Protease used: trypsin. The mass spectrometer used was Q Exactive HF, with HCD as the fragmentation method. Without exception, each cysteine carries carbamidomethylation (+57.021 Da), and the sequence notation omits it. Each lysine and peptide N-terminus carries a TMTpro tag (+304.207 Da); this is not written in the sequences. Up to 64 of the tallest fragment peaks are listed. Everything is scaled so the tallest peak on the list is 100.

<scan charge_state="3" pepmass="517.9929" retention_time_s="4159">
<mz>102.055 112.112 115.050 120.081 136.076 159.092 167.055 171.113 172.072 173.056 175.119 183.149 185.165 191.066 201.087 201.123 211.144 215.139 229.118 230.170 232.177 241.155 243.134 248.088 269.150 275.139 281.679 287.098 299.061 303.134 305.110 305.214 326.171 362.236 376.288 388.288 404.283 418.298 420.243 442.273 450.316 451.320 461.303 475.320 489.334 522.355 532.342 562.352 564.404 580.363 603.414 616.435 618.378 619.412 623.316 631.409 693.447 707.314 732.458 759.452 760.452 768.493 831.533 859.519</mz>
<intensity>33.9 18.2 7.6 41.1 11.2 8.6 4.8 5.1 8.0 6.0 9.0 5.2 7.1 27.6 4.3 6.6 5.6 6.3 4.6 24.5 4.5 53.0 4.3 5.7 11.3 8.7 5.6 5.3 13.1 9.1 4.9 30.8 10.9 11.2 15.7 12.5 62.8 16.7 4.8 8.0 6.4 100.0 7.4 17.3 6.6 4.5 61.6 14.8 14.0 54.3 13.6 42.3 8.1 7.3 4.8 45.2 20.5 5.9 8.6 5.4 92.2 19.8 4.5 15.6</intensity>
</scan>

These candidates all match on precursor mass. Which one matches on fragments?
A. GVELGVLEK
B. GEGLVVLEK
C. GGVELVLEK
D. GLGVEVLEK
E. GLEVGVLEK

Best fit: D

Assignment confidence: almost certain, 99%
Peak identities: 102.055 imm. E | 281.679 y2-18^2 | 305.214 cleaved tag | 362.236 b1 | 451.320 y1 | 475.320 b2 | 532.342 b3 | 562.352 y2-18 | 580.363 y2 | 603.414 a4 | 631.409 b4 | 693.447 y3 | 732.458 a5 | 760.452 b5 | 859.519 b6